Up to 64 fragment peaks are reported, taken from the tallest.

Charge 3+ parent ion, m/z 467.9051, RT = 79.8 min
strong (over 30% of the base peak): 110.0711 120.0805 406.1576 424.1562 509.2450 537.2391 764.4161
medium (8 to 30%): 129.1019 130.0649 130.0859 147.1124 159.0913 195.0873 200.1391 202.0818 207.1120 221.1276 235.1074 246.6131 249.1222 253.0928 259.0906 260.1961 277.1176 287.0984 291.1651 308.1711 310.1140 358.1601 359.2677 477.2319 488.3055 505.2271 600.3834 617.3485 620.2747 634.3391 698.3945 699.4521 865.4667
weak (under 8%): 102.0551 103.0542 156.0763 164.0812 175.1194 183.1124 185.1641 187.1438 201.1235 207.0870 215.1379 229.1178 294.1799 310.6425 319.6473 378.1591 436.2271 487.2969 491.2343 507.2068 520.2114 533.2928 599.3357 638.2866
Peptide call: HGDNITQIYVNK
Reliability: 90%
Mods: none; Elemental formula: C61H96N18O20; Monoisotopic mass: 1400.7048 Da; Precursor error: -8.1 ppm; Matched intensity: 36%; Backbone bonds with an ion: 6 of 11; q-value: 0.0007; Protein: GNRHR (MEDL_11068, A0A8S3QL17); Protein positions: 2-13; Species: Mytilus edulis; Observed mass: 1400.693 Da; Order not fixed by the main ion series: H1-G2, Q7-N11
Annotation: 147.1124 (y1), 865.4667 (y7), 195.0873 (b2), 310.1140 (b3), 424.1562 (b4), 537.2391 (b5), 638.2866 (b6), 319.6473 (b6++), 129.1019 (y1-H2O), 130.0859 (y1-NH3), 520.2114 (b5-NH3), 620.2747 (b6-H2O), 310.6425 (b6-H2O++), 509.2450 (a5), 287.0984 (int(GDN)), 110.0711 (H immonium)

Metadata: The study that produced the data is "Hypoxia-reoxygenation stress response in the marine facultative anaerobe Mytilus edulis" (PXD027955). The sample analysed here came from Mytilus edulis. The sample: material: digestive gland mitochondria; extract: phosphoprotein enrichment; treatment: normoxic control. The proteins had been digested by trypsin. MS used: Q Exactive.